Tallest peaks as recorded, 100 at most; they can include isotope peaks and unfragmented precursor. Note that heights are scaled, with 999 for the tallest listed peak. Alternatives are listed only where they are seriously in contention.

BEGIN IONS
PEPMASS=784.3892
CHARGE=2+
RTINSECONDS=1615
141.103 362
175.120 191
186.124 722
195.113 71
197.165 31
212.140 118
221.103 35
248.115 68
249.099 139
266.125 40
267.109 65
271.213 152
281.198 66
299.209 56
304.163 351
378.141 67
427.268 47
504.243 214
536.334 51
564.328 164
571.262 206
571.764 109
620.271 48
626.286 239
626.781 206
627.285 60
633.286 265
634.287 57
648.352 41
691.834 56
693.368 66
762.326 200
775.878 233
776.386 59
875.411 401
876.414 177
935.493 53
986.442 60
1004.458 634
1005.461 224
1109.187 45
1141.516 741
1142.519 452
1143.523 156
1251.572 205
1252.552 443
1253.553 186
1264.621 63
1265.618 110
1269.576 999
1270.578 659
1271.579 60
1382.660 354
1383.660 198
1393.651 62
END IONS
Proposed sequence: (+57.02)-KIQHELEEAEER, weak; (+57.02)-KLQHELEEAEER, weak
Precursor neutral mass: 1566.764 Da
Peaks accounted for, taking the likeliest candidate: 175.12 is y_1, 186.12 is b_1, 249.10 is HE-H2O internal, 266.13 is QH internal, 267.11 is HE internal, 271.21 is a_2, 281.20 is b_2-H2O, 299.21 is b_2, 304.16 is y_2, 427.27 is b_3, 504.24 is y_4, 536.33 is a_4, 564.33 is b_4, 571.26 is y_9++, 571.76 is y_9++ iso1, 626.29 is y_10-H2O++, 633.29 is y_5, 634.29 is y_5 iso1, 691.83 is y_11++, 693.37 is b_5, 762.33 is y_6, 775.88 is precursor-NH3++, 776.39 is precursor-NH3++ iso1, 875.41 is y_7, 876.41 is y_7 iso1, 935.49 is b_7, 986.44 is y_8-H2O, 1004.46 is y_8, 1005.46 is y_8 iso1, 1141.52 is y_9, 1142.52 is y_9 iso1, 1143.52 is y_9 iso2, 1251.57 is y_10-H2O, 1252.55 is y_10-NH3, 1253.55 is y_10-NH3 iso1, 1264.62 is b_10, 1269.58 is y_10, 1270.58 is y_10 iso1, 1271.58 is y_10 iso2, 1382.66 is y_11, 1383.66 is y_11 iso1

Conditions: Species: Mus musculus. The sample was digested using trypsin. MS used: Q Exactive.